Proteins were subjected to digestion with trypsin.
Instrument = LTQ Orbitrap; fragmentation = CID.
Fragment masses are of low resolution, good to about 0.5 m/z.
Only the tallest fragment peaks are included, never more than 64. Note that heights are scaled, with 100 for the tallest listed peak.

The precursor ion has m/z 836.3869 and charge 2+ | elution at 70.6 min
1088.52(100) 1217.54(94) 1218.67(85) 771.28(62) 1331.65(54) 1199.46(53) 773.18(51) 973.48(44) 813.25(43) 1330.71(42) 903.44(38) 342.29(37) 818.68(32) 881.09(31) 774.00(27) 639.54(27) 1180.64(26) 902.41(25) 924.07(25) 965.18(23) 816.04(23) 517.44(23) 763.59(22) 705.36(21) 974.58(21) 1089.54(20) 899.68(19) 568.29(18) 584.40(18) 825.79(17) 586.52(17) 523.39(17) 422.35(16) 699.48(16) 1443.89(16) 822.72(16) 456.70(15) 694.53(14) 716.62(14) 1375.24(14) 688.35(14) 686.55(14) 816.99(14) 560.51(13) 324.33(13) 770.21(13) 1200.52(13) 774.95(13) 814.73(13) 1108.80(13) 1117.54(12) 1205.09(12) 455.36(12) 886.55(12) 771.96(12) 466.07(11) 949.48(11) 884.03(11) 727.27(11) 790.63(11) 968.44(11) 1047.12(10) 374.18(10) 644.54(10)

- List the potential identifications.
  * MPLIEDAESYTMSGK (99%)

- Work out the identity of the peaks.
  b3 (342.29), y4 (422.35), b4 (455.36), y5 (523.39), b5 (584.40), b6 (699.48), y14++ (771.28), y8 (902.41), b9-H2O (968.44), y9 (973.48), y9 iso1 (974.58), y10 (1088.52), y10 iso1 (1089.54), y11 (1217.54), y11 iso1 (1218.67), y12 (1330.71)

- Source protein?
  Aromatic ring-hydroxylating dioxygenase subunit alpha (E0H31_18410, A0A8G2IYQ9, Rhizobium leguminosarum), residues 262 to 276; it is shared, with other genes numbering 1.

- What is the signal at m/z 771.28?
  The peak at m/z 771.28 comes from y14++, that is, the last 14 residues (PLIEDAESYTMSGK), charge 2+.

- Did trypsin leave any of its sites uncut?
  Missed sites: 0.